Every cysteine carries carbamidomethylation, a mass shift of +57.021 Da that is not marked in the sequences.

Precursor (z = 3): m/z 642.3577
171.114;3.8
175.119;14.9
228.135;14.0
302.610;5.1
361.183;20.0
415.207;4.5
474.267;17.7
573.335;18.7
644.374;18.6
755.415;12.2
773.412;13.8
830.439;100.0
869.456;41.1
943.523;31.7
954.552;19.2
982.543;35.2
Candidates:
1. SGNRLNLNLLGEAVLGER, secure, 99%
Mods: none; Calculated monoisotopic mass: 1924.0490 Da; Mass error: +1.2 ppm; Matched intensity: 99%
Peak annotations: 171.11 = int(LG) | 175.12 = y1 | 228.14 = int(LN) | 361.18 = y3 | 415.21 = b4 | 474.27 = y4 | 573.34 = y5 | 644.37 = y6 | 755.42 = b7 | 773.41 = y7 | 830.44 = y8 | 869.46 = b8 | 943.52 = y9 | 954.55 = a9 | 982.54 = b9

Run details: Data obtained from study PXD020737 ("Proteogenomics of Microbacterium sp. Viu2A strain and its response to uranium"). Sample: Microbacterium sp. Sample conditions: strain: Viu2A. Proteins were subjected to digestion with trypsin. The mass spectrometer used for acquisition was Q Exactive HF.